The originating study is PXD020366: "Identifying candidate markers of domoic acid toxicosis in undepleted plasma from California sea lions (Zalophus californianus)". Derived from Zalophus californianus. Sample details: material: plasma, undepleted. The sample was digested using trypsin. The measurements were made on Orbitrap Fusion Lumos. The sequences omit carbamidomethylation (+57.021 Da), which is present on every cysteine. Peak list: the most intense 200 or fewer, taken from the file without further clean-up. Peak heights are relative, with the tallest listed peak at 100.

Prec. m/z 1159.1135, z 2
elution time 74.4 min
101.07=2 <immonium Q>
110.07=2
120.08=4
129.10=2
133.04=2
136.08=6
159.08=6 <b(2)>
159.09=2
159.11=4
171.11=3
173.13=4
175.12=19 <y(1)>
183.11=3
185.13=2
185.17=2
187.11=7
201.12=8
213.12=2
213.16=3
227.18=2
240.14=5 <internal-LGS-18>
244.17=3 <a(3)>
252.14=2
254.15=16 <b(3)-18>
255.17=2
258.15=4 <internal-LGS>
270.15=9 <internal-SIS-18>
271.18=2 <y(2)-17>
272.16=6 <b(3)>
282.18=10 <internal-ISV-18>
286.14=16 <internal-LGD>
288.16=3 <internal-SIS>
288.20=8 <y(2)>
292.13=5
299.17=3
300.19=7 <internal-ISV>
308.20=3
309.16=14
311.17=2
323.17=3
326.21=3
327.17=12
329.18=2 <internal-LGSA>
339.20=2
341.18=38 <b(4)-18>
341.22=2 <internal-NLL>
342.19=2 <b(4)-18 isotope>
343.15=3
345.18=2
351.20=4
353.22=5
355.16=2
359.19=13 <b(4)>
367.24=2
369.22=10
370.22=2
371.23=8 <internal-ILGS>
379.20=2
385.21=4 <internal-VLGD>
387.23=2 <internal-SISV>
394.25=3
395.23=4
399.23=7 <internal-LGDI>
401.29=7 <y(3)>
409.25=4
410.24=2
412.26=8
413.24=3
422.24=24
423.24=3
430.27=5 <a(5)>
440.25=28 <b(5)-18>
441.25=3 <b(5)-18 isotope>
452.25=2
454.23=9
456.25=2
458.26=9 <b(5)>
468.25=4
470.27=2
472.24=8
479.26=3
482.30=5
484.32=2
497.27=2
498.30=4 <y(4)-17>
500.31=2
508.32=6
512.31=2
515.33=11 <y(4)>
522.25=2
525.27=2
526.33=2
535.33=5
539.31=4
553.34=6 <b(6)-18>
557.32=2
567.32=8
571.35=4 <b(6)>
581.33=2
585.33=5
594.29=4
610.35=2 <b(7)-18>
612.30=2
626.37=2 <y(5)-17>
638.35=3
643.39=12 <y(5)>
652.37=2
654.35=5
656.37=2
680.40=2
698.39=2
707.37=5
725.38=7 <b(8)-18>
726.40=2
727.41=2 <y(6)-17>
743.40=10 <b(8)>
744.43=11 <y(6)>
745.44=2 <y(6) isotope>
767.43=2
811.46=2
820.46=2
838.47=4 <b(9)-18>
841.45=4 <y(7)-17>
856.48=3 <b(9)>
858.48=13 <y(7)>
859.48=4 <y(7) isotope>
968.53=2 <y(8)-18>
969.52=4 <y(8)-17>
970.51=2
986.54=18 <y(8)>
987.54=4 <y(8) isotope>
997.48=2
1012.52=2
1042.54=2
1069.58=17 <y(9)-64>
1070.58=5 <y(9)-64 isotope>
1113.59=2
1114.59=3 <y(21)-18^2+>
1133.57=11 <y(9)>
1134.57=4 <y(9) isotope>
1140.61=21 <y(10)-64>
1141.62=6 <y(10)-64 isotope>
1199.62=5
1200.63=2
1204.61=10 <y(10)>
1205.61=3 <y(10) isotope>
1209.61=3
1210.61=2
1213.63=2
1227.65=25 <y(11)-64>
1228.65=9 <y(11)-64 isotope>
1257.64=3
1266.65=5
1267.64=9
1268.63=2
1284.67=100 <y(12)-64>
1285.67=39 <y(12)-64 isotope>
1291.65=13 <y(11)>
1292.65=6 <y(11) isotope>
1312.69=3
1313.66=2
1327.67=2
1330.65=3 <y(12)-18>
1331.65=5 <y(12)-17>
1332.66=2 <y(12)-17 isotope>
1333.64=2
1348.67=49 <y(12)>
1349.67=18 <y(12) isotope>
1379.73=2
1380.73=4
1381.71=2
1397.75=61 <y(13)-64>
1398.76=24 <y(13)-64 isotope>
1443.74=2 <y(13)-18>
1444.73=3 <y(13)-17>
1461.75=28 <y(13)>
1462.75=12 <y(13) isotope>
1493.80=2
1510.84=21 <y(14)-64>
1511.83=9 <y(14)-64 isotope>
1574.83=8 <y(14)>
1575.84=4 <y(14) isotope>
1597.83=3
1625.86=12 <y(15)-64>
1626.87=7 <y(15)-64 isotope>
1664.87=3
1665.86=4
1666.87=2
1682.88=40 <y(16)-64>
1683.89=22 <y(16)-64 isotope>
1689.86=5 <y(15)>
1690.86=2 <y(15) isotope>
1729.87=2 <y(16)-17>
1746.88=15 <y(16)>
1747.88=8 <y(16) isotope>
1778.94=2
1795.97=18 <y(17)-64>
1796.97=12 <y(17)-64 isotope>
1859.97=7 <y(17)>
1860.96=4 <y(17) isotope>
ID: ASISVLGDILGSAM(+15.99)QNTQNLLR, confident, 99%
PTMs: oxidation on M14
Elemental formula: C97H169N29O34S
Monoisotopic mass: 2316.2107 Da
Error: +0.7 ppm
Backbone bonds with an ion: 20 of 21
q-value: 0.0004
Protein match: Alpha-2-macroglobulin (LOC113922167, A0A6J2D0A8)
Measured neutral mass: 2316.212 Da
Order not fixed by the main ion series: A1-S2